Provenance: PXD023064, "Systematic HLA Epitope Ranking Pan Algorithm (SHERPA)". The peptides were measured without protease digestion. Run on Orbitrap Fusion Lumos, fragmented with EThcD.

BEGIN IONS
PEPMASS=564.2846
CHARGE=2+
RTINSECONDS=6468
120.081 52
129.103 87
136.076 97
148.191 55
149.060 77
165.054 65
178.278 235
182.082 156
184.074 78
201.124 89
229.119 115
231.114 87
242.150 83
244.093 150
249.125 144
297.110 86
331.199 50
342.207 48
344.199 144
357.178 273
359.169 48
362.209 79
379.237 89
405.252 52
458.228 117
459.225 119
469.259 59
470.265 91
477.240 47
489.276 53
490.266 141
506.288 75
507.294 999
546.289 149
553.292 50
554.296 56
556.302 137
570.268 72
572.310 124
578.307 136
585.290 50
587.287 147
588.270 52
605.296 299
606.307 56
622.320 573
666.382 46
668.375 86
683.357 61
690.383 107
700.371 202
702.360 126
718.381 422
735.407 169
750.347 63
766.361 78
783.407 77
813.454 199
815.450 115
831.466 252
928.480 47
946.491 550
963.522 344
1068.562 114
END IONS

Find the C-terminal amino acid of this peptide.
Y = tyrosine.

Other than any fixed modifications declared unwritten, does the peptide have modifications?
Modifications to report: none.

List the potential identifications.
{"FTIQDILDY": 0.99}

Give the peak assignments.
120.081 is F immonium, 136.076 is Y immonium, 182.082 is y1+, 201.124 is internal-DI-CO, 229.119 is internal-DI, 231.114 is b2-H2O+, 242.150 is internal-IQ, 244.093 is internal-QD, 249.125 is b2+, 297.110 is y2+, 344.199 is b3-H2O+, 357.178 is internal-IQD, 362.209 is b3+, 379.237 is c3+, 458.228 is internal-TIQD, 470.265 is internal-IQDI, 490.266 is b4+, 506.288 is c4-H+, 507.294 is c4+, 587.287 is b5-H2O+, 588.270 is b5-NH3+, 605.296 is b5+, 622.320 is c5+, 690.383 is a6+, 700.371 is b6-H2O+, 718.381 is b6+, 735.407 is c6+, 750.347 is z6+, 766.361 is y6+, 813.454 is b7-H2O+, 831.466 is b7+, 928.480 is b8-H2O+, 946.491 is b8+, 963.522 is c8+

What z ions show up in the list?
z6.